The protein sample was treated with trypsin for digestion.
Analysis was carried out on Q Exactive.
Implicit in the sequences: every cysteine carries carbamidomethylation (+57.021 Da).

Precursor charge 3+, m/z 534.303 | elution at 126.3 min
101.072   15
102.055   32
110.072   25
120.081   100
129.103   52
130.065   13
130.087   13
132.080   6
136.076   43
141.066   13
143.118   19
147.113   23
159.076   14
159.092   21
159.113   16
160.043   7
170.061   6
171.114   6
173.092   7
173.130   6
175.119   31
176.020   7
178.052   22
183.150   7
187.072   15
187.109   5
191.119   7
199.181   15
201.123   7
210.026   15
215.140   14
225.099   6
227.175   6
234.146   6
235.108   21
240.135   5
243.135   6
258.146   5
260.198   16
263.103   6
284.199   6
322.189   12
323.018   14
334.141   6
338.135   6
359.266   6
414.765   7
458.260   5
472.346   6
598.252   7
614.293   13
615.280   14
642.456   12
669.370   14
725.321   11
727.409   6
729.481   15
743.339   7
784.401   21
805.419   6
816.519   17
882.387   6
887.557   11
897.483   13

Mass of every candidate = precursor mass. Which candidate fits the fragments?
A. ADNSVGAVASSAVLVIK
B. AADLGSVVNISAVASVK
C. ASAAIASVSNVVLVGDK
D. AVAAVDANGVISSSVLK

A = ADNSVGAVASSAVLVIK.

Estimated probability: 99%
Peak labels: {"147.11": "y1", "260.20": "y2", "359.27": "y3", "472.35": "y4", "642.46": "y6", "729.48": "y7", "816.52": "y8", "887.56": "y9", "187.07": "b2", "615.28": "b7", "129.10": "y1-H2O", "130.09": "y1-NH3", "598.25": "b7-NH3", "159.08": "a2"}